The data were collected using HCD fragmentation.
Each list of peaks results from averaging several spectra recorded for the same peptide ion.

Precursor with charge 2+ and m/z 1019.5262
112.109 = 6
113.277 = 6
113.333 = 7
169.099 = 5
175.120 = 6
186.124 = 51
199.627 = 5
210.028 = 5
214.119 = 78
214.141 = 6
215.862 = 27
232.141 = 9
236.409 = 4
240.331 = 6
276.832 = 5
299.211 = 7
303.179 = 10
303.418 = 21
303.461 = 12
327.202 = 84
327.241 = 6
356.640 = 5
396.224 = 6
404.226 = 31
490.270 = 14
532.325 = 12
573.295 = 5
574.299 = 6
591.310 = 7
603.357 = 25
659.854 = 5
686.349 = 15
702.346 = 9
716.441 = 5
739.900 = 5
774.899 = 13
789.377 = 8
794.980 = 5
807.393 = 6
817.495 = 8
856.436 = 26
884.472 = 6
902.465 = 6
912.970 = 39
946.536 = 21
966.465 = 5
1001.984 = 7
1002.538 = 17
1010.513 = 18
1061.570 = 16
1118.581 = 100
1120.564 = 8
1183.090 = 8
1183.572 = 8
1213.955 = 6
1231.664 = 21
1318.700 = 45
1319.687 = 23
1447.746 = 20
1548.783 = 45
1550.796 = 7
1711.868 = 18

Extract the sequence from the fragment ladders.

Neutral mass 2037.038 Da (precursor m/z 1019.5262, 2+).

y series, read from the C-terminus, starting from water plus a proton (19.018):
y1 175.120: +156.102 = R
y2 232.141: +57.021 = G
y3 303.179: +71.038 = A
y4 404.226: +101.047 = T
y5 532.325: +128.099 = K
y6 603.357: +71.032 = A
y7 716.441: +113.084 = L/I
y8 817.495: +101.054 = T
y9 946.536: +129.041 = E
y10 1061.570: +115.034 = D
y11 1118.581: +57.011 = G
y12 1231.664: +113.083 = L/I
y13 1318.700: +87.036 = S
y14 1447.746: +129.046 = E
y15 1548.783: +101.037 = T
Last y ion to MH+: 489.26 = a gap of unknown composition

b-ion series, N-terminus onward, starting at 1.007 (a proton):
b2 214.119: +213.112 = a gap that may be G + R, or N + V (this step gives no order)
b3 327.202: +113.083 = L/I
b4 490.270: +163.068 = Y
b5 591.310: +101.040 = T
b7 807.393: +216.083 = a gap that may be C + L/I, or D + T, or E + S (this step gives no order)

So far the sequence reads {213.112}LYTESLGDETLAKTAGR, with masses in place of the unread parts. Leu and Ile weigh the same, so both are written L.

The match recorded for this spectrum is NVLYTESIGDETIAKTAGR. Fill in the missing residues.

213.112 = NV (calculated 213.111)
Whole peptide: calculated 2037.038 Da, measured 2037.038.

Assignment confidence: 0.99
Fragment ions: 175.120 is y1 | 186.124 is a2 | 214.119 is b2 | 232.141 is y2 | 299.211 is a3 | 303.179 is y3 | 327.202 is b3 | 404.226 is y4 | 490.270 is b4 | 532.325 is y5 | 573.295 is b5-H2O | 574.299 is b5-NH3 | 591.310 is b5 | 603.357 is y6 | 659.854 is y13++ | 702.346 is b6-H2O | 716.441 is y7 | 774.899 is y15++ | 789.377 is b7-H2O | 807.393 is b7 | 817.495 is y8 | 856.436 is y16++ | 902.465 is b8-H2O | 912.970 is y17++ | 946.536 is y9 | 1010.513 is parent-H2O++ | 1061.570 is y10 | 1118.581 is y11 | 1231.664 is y12 | 1318.700 is y13 | 1319.687 is y13 13C | 1447.746 is y14 | 1548.783 is y15 | 1711.868 is y16